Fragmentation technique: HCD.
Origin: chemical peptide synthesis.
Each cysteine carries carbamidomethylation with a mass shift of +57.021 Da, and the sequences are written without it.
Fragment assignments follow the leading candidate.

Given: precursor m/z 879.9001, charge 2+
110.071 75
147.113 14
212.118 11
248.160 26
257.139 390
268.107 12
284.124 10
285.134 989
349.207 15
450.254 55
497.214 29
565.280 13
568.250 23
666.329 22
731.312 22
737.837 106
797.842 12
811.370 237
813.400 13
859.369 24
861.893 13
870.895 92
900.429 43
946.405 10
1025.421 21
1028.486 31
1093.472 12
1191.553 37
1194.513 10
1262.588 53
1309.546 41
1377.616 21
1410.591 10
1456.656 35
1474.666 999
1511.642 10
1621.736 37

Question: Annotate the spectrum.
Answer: 147.113 = y_1 +K | 248.160 = y_2 +T | 349.207 = y_3 +T | 450.254 = y_4 +T | 565.280 = y_5 +D | 666.329 = y_6 +T | 813.400 = y_7 +F | 900.429 = y_8 +S | 1028.486 = y_9 +Q | 1191.553 = y_10 +Y | 1262.588 = y_11 +A | 1377.616 = y_12 +D | 1474.666 = y_13 +P | 737.837 = y_13^2 | 1621.736 = y_14 +F | 811.370 = y_14^2 | 285.134 = b_2 +HF | 497.214 = b_4 +PD | 568.250 = b_5 +A | 731.312 = b_6 +Y | 859.369 = b_7 +Q | 946.405 = b_8 +S | 1093.472 = b_9 +F | 1194.513 = b_10 +T | 1309.546 = b_11 +D | 1410.591 = b_12 +T | 1511.642 = b_13 +T | 1456.656 = y_13-H2O | 797.842 = b_14-H2O^2 | 257.139 = a_2 | 870.895 = p-H2O^2 | 284.124 = internal-PDA | 110.071 = Imm-H

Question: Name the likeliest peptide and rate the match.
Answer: {"HFPDAYQSFTDTTTK": "99%"}